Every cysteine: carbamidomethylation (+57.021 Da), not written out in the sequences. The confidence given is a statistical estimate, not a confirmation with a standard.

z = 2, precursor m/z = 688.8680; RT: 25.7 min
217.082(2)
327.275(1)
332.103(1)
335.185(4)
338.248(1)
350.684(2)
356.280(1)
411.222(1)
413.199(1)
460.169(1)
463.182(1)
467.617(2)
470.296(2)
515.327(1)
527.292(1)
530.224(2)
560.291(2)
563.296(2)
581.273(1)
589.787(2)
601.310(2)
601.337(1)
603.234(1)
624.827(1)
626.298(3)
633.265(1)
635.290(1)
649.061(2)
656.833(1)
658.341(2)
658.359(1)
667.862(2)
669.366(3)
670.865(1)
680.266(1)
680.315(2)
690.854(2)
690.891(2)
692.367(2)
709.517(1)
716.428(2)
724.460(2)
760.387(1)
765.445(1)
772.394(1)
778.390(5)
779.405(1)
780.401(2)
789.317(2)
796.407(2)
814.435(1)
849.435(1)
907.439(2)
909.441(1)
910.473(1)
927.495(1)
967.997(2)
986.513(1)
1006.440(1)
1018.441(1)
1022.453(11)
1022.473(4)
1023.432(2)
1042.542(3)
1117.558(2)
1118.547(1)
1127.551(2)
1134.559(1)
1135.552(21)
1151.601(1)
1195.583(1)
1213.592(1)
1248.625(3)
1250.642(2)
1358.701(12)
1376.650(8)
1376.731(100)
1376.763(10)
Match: KIIDESQLDTSK
ID confidence: secure
Modifications: none
Chemical formula: C58H101N15O23
Matched intensity: 54%
From protein: Transcription elongation factor GreA (greA, A0A3M7LEQ0)
Position in protein: 72-83
Precursor neutral mass: 1375.721 Da
Residues the ladder does not order: S6-Q7, L8-D9, T10-K12
Ion assignments: 1376.731 (precursor); 1135.552 (y_10); 778.390 (y_7); 1022.473 (y_9); 1042.542 (b_9); 1248.625 (y_11); 907.439 (y_8); 1117.558 (y_10-H2O); 470.296 (b_4); 796.407 (b_7-H2O); 563.296 (y_5); 327.275 (a_3); 910.473 (b_8-NH3); 1213.592 (b_11-NH3); 338.248 (b_3-NH3); 624.827 (y_11²⁺); 760.387 (y_7-H2O); 814.435 (b_7)

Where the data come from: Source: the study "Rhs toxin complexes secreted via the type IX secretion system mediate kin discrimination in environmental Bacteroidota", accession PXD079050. Derived from Chryseobacterium nematophagum. Conditions of this sample: material: culture supernatant (secreted proteins); genotype: wild type; time: overnight culture; extract: TCA precipitation. Proteolytic enzyme: trypsin. Acquisition instrument: timsTOF HT.